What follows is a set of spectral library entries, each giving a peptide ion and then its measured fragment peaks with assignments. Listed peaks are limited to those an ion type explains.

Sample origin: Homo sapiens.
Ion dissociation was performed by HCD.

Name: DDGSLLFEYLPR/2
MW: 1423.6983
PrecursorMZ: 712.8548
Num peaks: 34
120.081 32 immonium F
136.076 24 immonium Y
145.061 21 int(GS)
173.128 19 int(SL-CO)
175.119 150 y1
201.123 21 int(SL)
203.066 45 a2
231.060 235 b2
240.134 111 int(GSL-H2O)
249.123 18 int(FE-CO)
254.161 28 y2-H2O
255.145 139 y2-NH3
258.144 23 int(GSL)
260.088 39 a3
270.072 42 b3-H2O
272.171 500 y2
277.118 38 int(FE)
288.081 126 b3
293.115 24 int(EY)
347.121 24 a4
357.103 326 b4-H2O
375.112 113 b4
385.255 200 y3
440.183 31 int(FEY)
470.187 139 b5-H2O
488.201 37 b5
548.319 398 y4
583.273 35 b6-H2O
677.362 478 y5
824.429 999 y6
937.515 630 y7
1050.600 203 y8
1137.633 81 y9
1194.638 39 y10
Estimated confidence: 99%

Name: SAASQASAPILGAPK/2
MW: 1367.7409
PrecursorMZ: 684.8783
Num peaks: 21
129.102 346 y1-H2O
131.081 354 a2
147.113 192 y1
159.076 999 b2
212.103 147 b3-H2O
230.113 679 b3
244.165 793 y2
256.129 275 int(SAP)
269.124 164 int(ASQ-H2O)
282.181 162 int(API)
287.135 277 int(ASQ)
299.136 149 b4-H2O
315.202 153 y3
317.143 163 b4
358.172 141 int(AASQ)
369.214 155 int(SAPI)
372.223 514 y4
427.192 220 b5-H2O
452.286 361 int(PILGA)
485.307 396 y5
498.229 122 b6-H2O
Estimated confidence: 99%

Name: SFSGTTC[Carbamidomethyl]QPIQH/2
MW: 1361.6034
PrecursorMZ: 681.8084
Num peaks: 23
101.071 67 immonium Q
110.071 224 immonium H
120.081 193 immonium F
156.076 301 y1
183.150 44 int(PI-CO)
207.113 999 a2
211.143 41 int(PI)
235.107 280 b2
262.085 53 int(TC[Carbamidomethyl])
266.125 89 y2-H2O
267.107 133 y2-NH3
284.135 88 y2
289.095 79 int(C[Carbamidomethyl]Q)
339.202 184 int(QPI)
494.272 452 y4
605.307 111 y5-NH3
765.341 42 y6-NH3
782.360 102 y6
883.410 131 y7
984.456 40 y8
1041.484 72 y9
1110.489 39 y10-H2O
1128.506 113 y10
Estimated confidence: 99%

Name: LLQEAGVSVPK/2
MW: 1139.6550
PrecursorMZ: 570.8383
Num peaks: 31
129.103 98 y1-H2O
147.114 85 y1
199.181 947 a2
226.155 137 y2-H2O
227.176 304 b2
230.114 43 int(QE-CO)
240.099 37 int(QE-H2O)
242.151 138 int(LQ)
244.166 999 y2
258.110 163 int(QE)
315.169 33 int(AGVS)
329.149 52 int(QEA)
329.201 34 y7^2
343.235 73 y3
355.236 122 b3
357.179 37 int(EAGV)
371.194 44 int(LQE)
430.268 303 y4
442.231 38 int(LQEA)
448.747 731 y9-H2O^2
457.752 71 y9^2
484.280 54 b4
529.337 69 y5
586.358 367 y6
657.395 414 y7
768.434 52 y8-H2O
786.438 639 y8
896.485 84 y9-H2O
897.472 345 y9-NH3
914.497 629 y9
1027.590 89 y10
Estimated confidence: 99%

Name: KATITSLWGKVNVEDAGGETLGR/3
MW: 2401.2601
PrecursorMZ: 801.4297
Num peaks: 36
159.091 317 immonium W
173.128 115 int(SL-CO)
175.119 394 y1
186.123 395 int(GK)
187.144 240 int(TI-CO)
200.139 234 b2
201.123 116 int(SL)
214.118 157 int(VN)
215.138 186 int(TI)
284.160 281 b3-NH3
301.187 165 b3
372.203 156 int(WGK)
386.275 172 a4
414.269 149 b4
446.271 168 y4
593.353 145 b11^2
632.335 135 y6
689.356 581 y7
697.423 100 b7-H2O
715.435 234 b7
751.383 164 y15^2
760.393 807 y8
844.419 128 y16^2
875.420 745 y9
901.521 160 b8
958.535 187 b9
995.004 186 y19^2
1004.462 999 y10
1102.077 103 y21^2
1103.531 450 y11
1200.547 98 y12-NH3
1217.572 810 y12
1316.641 455 y13
1444.737 96 y14
1501.756 270 y15
1687.831 98 y16
Estimated confidence: 99%